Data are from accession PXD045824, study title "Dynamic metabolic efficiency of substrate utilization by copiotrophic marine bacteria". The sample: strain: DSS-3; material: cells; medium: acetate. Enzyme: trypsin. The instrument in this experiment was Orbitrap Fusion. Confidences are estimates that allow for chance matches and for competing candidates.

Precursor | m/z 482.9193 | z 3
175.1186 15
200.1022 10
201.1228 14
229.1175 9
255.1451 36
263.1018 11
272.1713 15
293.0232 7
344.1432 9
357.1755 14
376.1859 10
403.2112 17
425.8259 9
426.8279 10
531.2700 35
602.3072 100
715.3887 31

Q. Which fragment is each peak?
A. y1 (175.1186), int. AQ (200.1022), int. DL-CO (201.1228), int. DL (229.1175), y2-NH3 (255.1451), b2 (263.1018), y2 (272.1713), int. DLD (344.1432), int. LDQ (357.1755), b3 (376.1859), y3 (403.2112), y4 (531.2700), y5 (602.3072), y6 (715.3887)

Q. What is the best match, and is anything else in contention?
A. FDLDQIIAQMPR (0.99)

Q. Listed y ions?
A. y1, y2, y3, y4, y5 and y6.

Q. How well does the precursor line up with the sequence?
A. Theoretical m/z 482.9185; mass error +1.6 ppm.

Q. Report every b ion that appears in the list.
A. b2 and b3.

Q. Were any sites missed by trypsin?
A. It has none.